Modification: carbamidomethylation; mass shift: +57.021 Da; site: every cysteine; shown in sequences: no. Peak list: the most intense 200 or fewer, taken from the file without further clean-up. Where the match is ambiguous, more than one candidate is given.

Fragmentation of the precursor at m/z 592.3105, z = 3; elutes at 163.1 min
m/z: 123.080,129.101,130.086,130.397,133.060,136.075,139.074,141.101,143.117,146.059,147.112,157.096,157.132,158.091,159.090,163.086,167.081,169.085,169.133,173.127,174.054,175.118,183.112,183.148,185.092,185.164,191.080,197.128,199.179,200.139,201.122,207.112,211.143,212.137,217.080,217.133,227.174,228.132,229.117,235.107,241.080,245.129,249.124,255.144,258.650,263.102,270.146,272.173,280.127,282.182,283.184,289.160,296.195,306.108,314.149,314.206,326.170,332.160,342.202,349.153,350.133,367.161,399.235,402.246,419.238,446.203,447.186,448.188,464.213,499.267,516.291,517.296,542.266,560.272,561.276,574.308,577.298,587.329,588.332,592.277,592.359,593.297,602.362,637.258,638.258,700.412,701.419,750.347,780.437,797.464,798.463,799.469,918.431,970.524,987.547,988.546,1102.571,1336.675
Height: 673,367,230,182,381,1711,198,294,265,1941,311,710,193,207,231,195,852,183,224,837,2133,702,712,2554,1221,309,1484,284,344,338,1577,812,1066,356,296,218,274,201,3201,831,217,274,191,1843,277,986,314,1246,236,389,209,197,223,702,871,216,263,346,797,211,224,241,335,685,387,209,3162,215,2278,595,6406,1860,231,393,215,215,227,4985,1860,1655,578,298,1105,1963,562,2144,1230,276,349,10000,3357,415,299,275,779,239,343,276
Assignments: 175.118 (y1 +R); 272.173 (y2 +P); 419.238 (y3 +F); 516.291 (y4 +P); 258.650 (y4 2+); 587.329 (y5 +A); 700.412 (y6 +I); 797.464 (y7 +P); 399.235 (y7 2+); 987.547 (y8 +W(kyn)); 1102.571 (y9 +D); 1336.675 (y11 +SF); 229.117 (b2 +ID); 342.202 (b3 +I); 158.091 (y1-NH3); 255.144 (y2-NH3); 499.267 (y4-NH3); 780.437 (y7-NH3); 970.524 (y8-NH3); 201.122 (a2); 314.206 (a3); 157.096 (int(PS-CO)); 167.081 (int(PS-H2O)); 183.148 (int(IP-CO)); 185.092 (int(PS)); 207.112 (int(SF-CO)); 211.143 (int(IP)); 217.133 (int(PF-CO)); 235.107 (int(SF)); 245.129 (int(PF)); 263.102 (int(FD)); 282.182 (int(PIA)); 306.108 (int(DW(kyn))); 314.149 (int(PSF-H2O)); 326.170 (int(DIP)); 332.160 (int(PSF)); 350.133 (int(SFD)); 447.186 (int(PSFD)); 637.258 (int(PSFDW(kyn))); 159.090 (imm(W)); 448.188 (int(PSFD) isotope); 517.296 (y4 isotope); 588.332 (y5 isotope); 638.258 (int(PSFDW(kyn)) isotope); 701.419 (y6 isotope); 798.463 (y7 isotope); 799.469 (y7 2nd isotope); 988.546 (y8 isotope)
Top hit: IDIPSFDW(kyn)PIAPFPR (prob. 90%)
Modified residues: oxidation to kynurenine on W8
Molecular formula: C86H123N19O22
Calculated mass: 1773.9090 Da
Precursor mass error: +0.4 ppm
Matched intensity: 72%
Cleavages seen: 12 of 14
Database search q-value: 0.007
Protein: 4-aminobutyrate aminotransferase, mitochondrial (Abat, P61922)
Residues: 236-250
Observed mass: 1773.910 Da

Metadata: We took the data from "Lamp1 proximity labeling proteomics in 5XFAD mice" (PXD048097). Sample from Mus musculus. Conditions of this sample: treatment: proximity labeling with Lamp1 bait. The proteins underwent trypsin digestion. Note that the data were acquired on Q Exactive with HCD fragmentation.